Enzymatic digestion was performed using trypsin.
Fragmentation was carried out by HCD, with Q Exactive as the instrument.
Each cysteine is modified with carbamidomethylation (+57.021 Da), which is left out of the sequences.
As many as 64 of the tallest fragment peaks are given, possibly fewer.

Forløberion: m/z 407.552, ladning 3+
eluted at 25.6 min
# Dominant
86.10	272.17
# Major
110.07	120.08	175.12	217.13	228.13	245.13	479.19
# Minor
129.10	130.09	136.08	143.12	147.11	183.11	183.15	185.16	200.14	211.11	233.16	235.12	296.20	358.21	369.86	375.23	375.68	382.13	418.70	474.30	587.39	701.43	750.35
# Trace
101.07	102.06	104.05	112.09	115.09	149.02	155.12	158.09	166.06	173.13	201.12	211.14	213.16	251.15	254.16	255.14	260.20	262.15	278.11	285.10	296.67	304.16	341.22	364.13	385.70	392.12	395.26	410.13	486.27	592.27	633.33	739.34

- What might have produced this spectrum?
    LPFIPHEDPR (firm, 99%)

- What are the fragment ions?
  175.12 is y1; 272.17 is y2; 750.35 is y6; 375.68 is y6²⁺; 369.86 is y9³⁺; 211.14 is b2; 358.21 is b3; 158.09 is y1-NH3; 254.16 is y2-H2O; 255.14 is y2-NH3; 183.15 is a2; 217.13 is int. PF-CO; 235.12 is int. PH; 245.13 is int. PF; 364.13 is int. HED-H2O; 382.13 is int. HED; 479.19 is int. PHED; 86.10 is immonium L/I; 102.06 is immonium E; 110.07 is immonium H; 112.09 is immonium R-NH3; 120.08 is immonium F